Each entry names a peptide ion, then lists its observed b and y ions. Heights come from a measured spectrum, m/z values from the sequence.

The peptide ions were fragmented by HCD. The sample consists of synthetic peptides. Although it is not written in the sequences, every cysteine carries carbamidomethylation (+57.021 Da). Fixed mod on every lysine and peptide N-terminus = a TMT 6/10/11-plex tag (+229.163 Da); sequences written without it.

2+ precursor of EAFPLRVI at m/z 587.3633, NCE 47
132.10 30 y1
231.17 70 y2
359.21 360 b1
387.27 60 y3
430.25 709 b2
472.28 60 b6^2
500.36 20 y4
577.32 999 b3
597.41 110 y5
674.37 50 b4
744.48 40 y6
787.46 70 b5
815.51 110 y7

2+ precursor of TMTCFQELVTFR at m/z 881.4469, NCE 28
175.12 879 y1
322.19 180 y2
331.22 999 b1
423.24 490 y3
462.26 709 b2
522.30 260 y4
563.31 539 b3
635.39 909 y5
723.34 370 b4
764.43 140 y6
870.41 280 b5
892.49 280 y7
998.46 170 b6
1039.56 300 y8
1127.51 609 b7
1199.59 230 y9
1240.59 290 b8
1300.64 250 y10
1339.66 360 b9
1431.68 320 y11
1440.71 110 b10

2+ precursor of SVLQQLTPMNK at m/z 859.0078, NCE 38
317.20 450 b1
376.28 480 y1
416.27 639 b2
490.32 280 y2
529.35 450 b3
621.36 70 y3
657.41 410 b4
718.41 999 y4
785.47 450 b5
819.46 270 y5
898.56 300 b6
932.54 130 y6
999.60 240 b7
1060.60 70 y7
1188.66 50 y8
1301.74 30 y9

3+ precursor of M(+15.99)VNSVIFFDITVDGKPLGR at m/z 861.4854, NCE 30
175.12 80 y1
232.14 30 y2
377.21 40 b1
428.78 999 y6^2
442.28 120 y4
476.27 30 b2
486.30 30 y7^2
535.83 40 y8^2
586.35 60 y9^2
590.32 20 b3
642.90 420 y10^2
677.35 30 b4
700.41 40 y11^2
773.94 40 y12^2
776.42 140 b5
847.48 130 y13^2
889.50 160 b6
904.02 50 y14^2
953.55 20 y15^2
971.58 120 y7
997.07 30 y16^2
1036.57 50 b7
1054.09 50 y17^2
1070.65 80 y8
1071.09 70 b15^2
1103.63 70 y18^2
1119.62 20 b16^2
1171.70 120 y9
1204.67 40 b18^2
1284.78 40 y10
1298.67 110 b9
1399.81 50 y11
1546.88 30 y12
1693.95 20 y13
1726.89 70 b13

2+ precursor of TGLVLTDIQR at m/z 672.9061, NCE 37
175.12 619 y1
303.18 80 y2
331.22 180 b1
388.24 140 b2
416.26 999 y3
501.32 400 b3
531.29 40 y4
600.39 559 b4
632.34 60 y5
713.48 240 b5
745.42 140 y6
814.52 60 b6
844.49 140 y7
929.55 859 b7
957.57 60 y8
1014.59 260 y9
1042.63 80 b8

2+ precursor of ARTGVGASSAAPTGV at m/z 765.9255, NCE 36
118.09 20 y1
175.11 40 y2
276.16 230 y3
301.21 10 b1
373.21 999 y4
421.76 20 b7^2
444.25 130 y5
457.31 20 b2
465.27 40 b8^2
508.79 260 b9^2
544.31 709 b10^2
558.36 10 b3
579.83 979 b11^2
628.35 110 b12^2
678.88 210 b13^2
707.39 110 b14^2
714.45 20 b5
771.47 10 b6
842.50 20 b7
929.54 20 b8
1016.57 40 b9
1087.61 160 b10
1158.64 569 b11